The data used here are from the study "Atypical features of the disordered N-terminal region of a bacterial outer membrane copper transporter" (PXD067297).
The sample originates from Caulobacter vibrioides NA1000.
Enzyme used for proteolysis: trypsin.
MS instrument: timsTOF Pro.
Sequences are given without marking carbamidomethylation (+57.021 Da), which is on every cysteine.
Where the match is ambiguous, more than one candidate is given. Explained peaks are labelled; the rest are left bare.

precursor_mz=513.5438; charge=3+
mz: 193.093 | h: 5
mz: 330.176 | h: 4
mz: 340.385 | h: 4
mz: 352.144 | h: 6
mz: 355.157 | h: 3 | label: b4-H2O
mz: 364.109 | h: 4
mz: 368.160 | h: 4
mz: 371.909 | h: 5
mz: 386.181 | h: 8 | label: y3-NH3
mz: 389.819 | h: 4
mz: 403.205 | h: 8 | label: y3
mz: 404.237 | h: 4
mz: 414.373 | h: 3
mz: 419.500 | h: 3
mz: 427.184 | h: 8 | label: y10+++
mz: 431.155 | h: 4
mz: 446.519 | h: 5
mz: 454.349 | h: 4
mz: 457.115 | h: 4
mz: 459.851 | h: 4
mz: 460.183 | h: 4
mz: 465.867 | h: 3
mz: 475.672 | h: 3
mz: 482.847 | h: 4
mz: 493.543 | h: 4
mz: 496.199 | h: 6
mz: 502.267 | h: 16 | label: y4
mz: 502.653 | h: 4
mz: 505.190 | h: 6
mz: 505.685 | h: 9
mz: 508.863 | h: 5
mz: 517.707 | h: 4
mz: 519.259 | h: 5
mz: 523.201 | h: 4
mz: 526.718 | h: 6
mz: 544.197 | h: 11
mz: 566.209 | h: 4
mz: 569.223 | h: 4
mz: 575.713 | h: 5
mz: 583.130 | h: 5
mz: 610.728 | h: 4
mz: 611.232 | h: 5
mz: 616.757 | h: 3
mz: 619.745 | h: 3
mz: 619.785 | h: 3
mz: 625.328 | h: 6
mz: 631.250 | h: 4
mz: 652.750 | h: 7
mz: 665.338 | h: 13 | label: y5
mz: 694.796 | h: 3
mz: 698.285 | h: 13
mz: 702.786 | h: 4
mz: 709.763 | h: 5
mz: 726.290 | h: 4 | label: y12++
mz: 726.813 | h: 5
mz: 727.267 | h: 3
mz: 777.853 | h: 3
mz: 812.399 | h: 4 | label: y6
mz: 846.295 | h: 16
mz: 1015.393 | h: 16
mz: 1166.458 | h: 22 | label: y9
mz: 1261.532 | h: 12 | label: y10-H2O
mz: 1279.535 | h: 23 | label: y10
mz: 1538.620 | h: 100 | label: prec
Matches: {"SGDLDSNFYVNNR and a calcium ion in place of two protons (+37.947 Da), position not fixed by the fragments": 0.90}
Organism: Caulobacter vibrioides
Measured neutral mass: 1537.610 Da